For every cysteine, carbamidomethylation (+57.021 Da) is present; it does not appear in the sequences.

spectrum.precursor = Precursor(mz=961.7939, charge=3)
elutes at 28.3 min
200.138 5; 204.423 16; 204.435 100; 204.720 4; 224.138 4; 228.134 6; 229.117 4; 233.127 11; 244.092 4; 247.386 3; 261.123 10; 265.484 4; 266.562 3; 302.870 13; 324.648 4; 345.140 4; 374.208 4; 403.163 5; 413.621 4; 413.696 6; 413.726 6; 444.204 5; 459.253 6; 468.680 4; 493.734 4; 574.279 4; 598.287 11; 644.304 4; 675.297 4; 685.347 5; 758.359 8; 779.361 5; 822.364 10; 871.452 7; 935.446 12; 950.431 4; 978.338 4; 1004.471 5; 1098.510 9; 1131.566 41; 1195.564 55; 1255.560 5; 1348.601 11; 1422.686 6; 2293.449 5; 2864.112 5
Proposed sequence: (+42.01)-AKCELSSSVQTDINLPYLTM(+15.99)DASGPK
Assignment confidence: less likely, 30%
Runners-up: nothing close
Precursor neutral mass: 2882.360 Da
Fragment annotation: 1195.564 (y11), 1131.566 (y11-CH4SO), 935.446 (y9), 1348.601 (b12), 598.287 (y11^2), 822.364 (y8), 1098.510 (y10), 871.452 (y9-CH4SO), 459.253 (y5), 1422.686 (y13), 1004.471 (b9), 779.361 (b14-H2O^2), 444.204 (b8-H2O^2), 403.163 (CEL internal), 345.140 (QTD internal), 574.279 (y6), 493.734 (b9-H2O^2), 224.138 (b2-H2O), 374.208 (LPY internal), 644.304 (b5)

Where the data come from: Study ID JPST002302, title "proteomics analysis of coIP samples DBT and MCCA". The sample was prepared from Mus musculus. Experimental condition: treatment: anti-DBT antibody pull-down. The protease here was trypsin. Spectra from Q Exactive, fragmentation method HCD.